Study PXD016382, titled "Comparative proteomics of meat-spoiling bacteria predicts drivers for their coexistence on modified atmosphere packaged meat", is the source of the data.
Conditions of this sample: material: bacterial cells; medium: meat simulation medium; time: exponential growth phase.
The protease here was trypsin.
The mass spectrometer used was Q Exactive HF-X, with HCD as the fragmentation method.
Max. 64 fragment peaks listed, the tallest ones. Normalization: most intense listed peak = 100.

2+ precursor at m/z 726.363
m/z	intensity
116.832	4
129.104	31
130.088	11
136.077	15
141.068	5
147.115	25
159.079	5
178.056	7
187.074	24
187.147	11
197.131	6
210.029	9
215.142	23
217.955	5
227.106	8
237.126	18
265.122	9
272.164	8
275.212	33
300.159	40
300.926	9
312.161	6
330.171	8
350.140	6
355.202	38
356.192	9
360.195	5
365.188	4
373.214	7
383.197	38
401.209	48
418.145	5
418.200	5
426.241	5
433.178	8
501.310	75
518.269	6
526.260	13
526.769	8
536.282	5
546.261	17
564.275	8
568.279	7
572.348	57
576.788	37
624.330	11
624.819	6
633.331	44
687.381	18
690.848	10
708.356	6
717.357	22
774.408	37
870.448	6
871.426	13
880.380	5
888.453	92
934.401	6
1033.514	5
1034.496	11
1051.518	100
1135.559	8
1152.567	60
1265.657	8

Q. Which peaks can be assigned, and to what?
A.
147.115 y1 +K
275.212 y2 +K
501.310 y4 +PE
572.348 y5 +A
687.381 y6 +D
774.408 y7 +S
888.453 y8 +N
1051.518 y9 +Y
526.260 y9(2+)
1152.567 y10 +T
576.788 y10(2+)
1265.657 y11 +L
633.331 y11(2+)
690.848 y12(2+) +D
187.074 b2 +AD
300.159 b3 +L
401.209 b4 +T
564.275 b5 +Y
880.380 b8 +NSD
129.104 y1-H2O
130.088 y1-NH3
870.448 y8-H2O
871.426 y8-NH3
1033.514 y9-H2O
1034.496 y9-NH3
568.279 y10-NH3(2+)
624.330 y11-H2O(2+)
624.819 y11-NH3(2+)
383.197 b4-H2O
546.261 b5-H2O
159.079 a2
272.164 a3
373.214 a4
536.282 a5
717.357 prec-H2O(2+)
187.147 internal-LT-CO
197.131 internal-LT-H2O
215.142 internal-LT
227.106 internal-PE
237.126 internal-TY-CO
265.122 internal-TY
312.161 internal-DLT-H2O
330.171 internal-DLT
355.202 internal-PEK
426.241 internal-APEK
136.077 immonium Y

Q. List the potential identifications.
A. ADLTYNSDAPEKK
Assignment confidence: near certain

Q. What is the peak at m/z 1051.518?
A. Identity of m/z 1051.518: y9 - the last 9 residues (YNSDAPEKK), charge 1+.

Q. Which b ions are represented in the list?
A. b2, b3, b4, b5 and b8.